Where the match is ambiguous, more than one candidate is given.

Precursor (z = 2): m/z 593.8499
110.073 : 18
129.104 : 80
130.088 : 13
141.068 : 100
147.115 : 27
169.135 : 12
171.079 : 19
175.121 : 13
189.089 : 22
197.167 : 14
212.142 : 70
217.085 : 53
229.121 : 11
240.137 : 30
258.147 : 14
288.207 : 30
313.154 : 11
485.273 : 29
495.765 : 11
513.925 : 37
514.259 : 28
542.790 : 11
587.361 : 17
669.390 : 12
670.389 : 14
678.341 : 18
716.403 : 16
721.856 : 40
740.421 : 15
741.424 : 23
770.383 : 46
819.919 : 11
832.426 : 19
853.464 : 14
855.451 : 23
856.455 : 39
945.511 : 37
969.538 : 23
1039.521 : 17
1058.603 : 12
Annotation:
- y1 +K, 147.115
- y8, 832.426
- y9 +I, 945.511
- y10 +I, 1058.603
- y1-NH3, 130.088
Putative IDs: {"KIINEINASGK": "high, 90%"}
Chemical formula: C51H91N15O17
Theoretical neutral mass: 1185.6717 Da
Precursor error: +11.4 ppm
Intensity explained: 10%
Backbone bonds with an ion: 4 of 10
Residues whose order the peaks leave open: N4-G10

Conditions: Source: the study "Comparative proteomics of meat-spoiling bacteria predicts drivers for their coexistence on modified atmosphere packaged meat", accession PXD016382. Sample details: material: bacterial cells; medium: meat simulation medium; time: exponential growth phase. Digestion of the proteins employed trypsin. Run on Q Exactive HF-X, fragmented with HCD.